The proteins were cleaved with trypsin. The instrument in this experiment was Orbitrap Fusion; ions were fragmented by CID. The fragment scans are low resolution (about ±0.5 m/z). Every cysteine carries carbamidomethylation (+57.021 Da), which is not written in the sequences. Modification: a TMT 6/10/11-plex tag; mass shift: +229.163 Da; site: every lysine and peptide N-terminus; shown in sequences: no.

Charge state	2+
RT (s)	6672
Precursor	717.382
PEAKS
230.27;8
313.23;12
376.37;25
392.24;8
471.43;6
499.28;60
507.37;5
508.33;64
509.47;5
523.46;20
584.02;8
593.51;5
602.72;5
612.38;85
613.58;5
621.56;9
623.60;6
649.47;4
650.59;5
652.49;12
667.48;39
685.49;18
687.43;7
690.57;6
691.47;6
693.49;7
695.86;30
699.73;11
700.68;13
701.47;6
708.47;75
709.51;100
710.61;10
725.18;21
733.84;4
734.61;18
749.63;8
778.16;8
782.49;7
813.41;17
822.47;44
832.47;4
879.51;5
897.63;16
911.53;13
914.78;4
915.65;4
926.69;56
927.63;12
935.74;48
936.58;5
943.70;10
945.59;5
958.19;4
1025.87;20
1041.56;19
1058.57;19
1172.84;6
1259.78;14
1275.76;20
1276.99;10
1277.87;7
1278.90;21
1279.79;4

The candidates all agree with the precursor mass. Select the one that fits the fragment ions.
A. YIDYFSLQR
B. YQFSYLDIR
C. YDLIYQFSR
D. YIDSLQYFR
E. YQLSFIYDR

Candidate C.

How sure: high
Labelled peaks:
* 708.47 = prec-H2O++
* 508.33 = b(2)
* 926.69 = y(7)
* 1025.87 = b(6)
* 1041.56 = y(8)
* 734.61 = b(4)
* 813.41 = y(6)
* 897.63 = b(5)
* 1259.78 = b(8)
* 700.68 = y(5)
* 927.63 = y(7) M+1
* 621.56 = b(3)
* 392.24 = y(3)-NH3
* 1172.84 = b(7)
* 509.47 = b(2) M+1
* 879.51 = b(5)-H2O
* 593.51 = a(3)